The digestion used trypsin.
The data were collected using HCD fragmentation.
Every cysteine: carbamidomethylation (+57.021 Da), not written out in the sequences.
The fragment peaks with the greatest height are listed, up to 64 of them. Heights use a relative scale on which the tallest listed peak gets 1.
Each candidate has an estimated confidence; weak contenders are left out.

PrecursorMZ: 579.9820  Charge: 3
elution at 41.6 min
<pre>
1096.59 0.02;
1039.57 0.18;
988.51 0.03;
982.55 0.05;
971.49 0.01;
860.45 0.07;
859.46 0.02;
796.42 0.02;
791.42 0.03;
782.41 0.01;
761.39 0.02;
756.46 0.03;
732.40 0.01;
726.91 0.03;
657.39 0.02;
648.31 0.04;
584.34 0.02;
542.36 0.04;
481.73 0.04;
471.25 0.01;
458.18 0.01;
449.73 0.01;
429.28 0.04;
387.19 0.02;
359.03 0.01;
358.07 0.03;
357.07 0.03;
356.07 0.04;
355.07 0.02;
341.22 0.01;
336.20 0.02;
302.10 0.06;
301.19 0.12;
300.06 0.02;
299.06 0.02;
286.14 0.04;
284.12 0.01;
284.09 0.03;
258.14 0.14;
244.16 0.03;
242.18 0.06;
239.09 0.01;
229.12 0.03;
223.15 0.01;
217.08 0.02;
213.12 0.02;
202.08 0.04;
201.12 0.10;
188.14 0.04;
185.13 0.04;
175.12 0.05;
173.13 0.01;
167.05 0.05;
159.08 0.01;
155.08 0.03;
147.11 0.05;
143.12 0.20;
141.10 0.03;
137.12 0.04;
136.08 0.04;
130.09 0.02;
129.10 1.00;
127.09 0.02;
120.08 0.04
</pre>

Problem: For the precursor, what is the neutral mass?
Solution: The m/z less the proton mass (1.00728), all multiplied by 3, is 1736.924 Da.

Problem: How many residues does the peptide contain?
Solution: Number of residues: 16.

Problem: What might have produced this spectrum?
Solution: (carb)-LEGDLKGPEVDIKGPK
Match confidence: secure

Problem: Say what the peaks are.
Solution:
ion	m/z
y1	147.11
y2	244.16
y3	301.19
y4	429.28
y5	542.36
y6	657.39
y7	756.46
y9	982.55
y10	1039.57
y11++	584.34
y14++	726.91
y15++	791.42
b2	286.14
b4	458.18
b15++	796.42
y1-NH3	130.09
y15-H2O++	782.41
a1	129.10
a2	258.14
internal-GP-CO	127.09
internal-GP	155.08
internal-DL-CO	201.12
internal-DL	229.12
internal-LK	242.18
internal-EGD-H2O	284.09
internal-EGD	302.10

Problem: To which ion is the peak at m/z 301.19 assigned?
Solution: The annotation at m/z 301.19 is y3, which stands for the last 3 residues (GPK), charge 1+.

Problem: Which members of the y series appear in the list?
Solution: y1, y2, y3, y4, y5, y6, y7, y9, y10, y11, y14 and y15.

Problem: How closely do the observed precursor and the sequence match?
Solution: Calculation gives m/z 579.9842, hence an error of -3.8 ppm.

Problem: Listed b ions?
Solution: b2, b4 and b15.